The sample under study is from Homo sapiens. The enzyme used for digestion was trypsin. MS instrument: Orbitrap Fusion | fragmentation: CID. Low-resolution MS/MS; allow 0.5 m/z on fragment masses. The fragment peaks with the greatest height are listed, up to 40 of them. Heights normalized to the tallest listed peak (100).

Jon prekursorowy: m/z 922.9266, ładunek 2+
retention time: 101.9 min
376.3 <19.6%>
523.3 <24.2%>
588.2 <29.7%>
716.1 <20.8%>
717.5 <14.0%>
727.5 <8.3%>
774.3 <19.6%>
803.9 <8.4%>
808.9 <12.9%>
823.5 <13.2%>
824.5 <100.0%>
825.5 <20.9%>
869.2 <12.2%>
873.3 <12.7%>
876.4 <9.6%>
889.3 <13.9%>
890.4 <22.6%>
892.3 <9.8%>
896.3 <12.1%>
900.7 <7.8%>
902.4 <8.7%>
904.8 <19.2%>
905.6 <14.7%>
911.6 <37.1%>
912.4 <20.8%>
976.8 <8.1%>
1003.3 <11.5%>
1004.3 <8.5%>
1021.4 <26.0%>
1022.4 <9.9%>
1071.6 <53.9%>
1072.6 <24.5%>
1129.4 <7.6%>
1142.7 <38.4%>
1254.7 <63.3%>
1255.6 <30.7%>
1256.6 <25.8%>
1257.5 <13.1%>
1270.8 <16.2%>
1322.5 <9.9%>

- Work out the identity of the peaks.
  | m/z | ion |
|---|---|
| 376.3 | y1 |
| 523.3 | y2 |
| 716.1 | y10^2+ |
| 727.5 | y4 |
| 774.3 | b7 |
| 808.9 | y12^2+ |
| 824.5 | y5 |
| 825.5 | y5 isotope |
| 873.3 | y13^2+ |
| 911.6 | y6 |
| 912.4 | y6 isotope |
| 1003.3 | b9-H2O |
| 1021.4 | b9 |
| 1022.4 | b9 isotope |
| 1071.6 | y7 |
| 1072.6 | y7 isotope |
| 1142.7 | y8 |
| 1270.8 | y9 |
| 1322.5 | b12 |

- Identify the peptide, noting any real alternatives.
  VEDAC(cam)QAC(cam)SPGFFK(tmt) (99%)

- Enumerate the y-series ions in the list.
  y1, y2, y4, y5, y6, y7, y8, y9, y10, y12 and y13.

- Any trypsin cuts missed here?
  No site was missed.

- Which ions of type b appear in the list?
  b7, b9 and b12.

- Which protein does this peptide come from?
  Ephrin type-A receptor 2 (EPHA2, P29317), residues 269 to 282.